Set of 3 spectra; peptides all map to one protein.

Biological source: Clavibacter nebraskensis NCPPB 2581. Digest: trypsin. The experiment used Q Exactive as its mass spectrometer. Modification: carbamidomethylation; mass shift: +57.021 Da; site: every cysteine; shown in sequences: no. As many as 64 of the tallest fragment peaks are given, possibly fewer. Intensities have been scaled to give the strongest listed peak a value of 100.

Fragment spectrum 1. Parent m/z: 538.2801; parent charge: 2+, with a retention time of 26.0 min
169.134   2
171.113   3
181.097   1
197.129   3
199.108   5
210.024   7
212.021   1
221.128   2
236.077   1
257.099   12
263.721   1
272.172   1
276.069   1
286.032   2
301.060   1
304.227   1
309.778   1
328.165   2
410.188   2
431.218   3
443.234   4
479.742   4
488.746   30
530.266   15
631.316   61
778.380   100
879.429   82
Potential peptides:
* VPTFTSGNPR	0.99
Fragment ions:
- 169.134: a2+
- 171.113: internal PT-CO
- 181.097: internal PT-H2O
- 197.129: b2+
- 199.108: internal PT
- 272.172: y2+
- 431.218: y8-H2O++
- 443.234: y4+
- 479.742: y9-H2O++
- 488.746: y9++
- 530.266: y5+
- 631.316: y6+
- 778.380: y7+
- 879.429: y8+

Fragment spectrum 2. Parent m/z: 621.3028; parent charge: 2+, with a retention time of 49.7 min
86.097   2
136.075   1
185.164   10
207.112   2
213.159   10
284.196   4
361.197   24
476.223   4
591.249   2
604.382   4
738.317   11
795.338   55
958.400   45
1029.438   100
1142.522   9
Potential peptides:
* VLAYGFDDWR	0.99
Fragment ions:
- 86.097: imm(L/I)
- 136.075: imm(Y)
- 185.164: a2+
- 213.159: b2+
- 284.196: b3+
- 361.197: y2+
- 476.223: y3+
- 591.249: y4+
- 738.317: y5+
- 795.338: y6+
- 958.400: y7+
- 1029.438: y8+
- 1142.522: y9+

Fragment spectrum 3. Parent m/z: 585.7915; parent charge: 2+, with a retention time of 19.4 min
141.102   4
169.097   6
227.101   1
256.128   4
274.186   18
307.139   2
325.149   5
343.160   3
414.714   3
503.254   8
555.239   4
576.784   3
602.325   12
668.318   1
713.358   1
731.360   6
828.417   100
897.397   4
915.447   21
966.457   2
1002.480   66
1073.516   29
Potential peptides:
* PASSPEVGGDVR	0.99
Fragment ions:
- 141.102: a2+
- 169.097: b2+
- 227.101: internal PE
- 256.128: b3+
- 274.186: y2+
- 325.149: b4-H2O+
- 343.160: b4+
- 414.714: y8++
- 503.254: y5+
- 555.239: internal PEVGGD
- 576.784: precursor-H2O++
- 602.325: y6+
- 668.318: b7+
- 713.358: y7-H2O+
- 731.360: y7+
- 828.417: y8+
- 897.397: b10+
- 915.447: y9+
- 1002.480: y10+
- 1073.516: y11+

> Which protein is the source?
Extracellular nuclease (CMN_00751, A0AAI9EJP9).

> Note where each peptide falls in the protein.
VLAYGFDDWR (278-287), VPTFTSGNPR (303-312), PASSPEVGGDVR (313-324).

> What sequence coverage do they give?
A total of 32 of 715 residues (4%).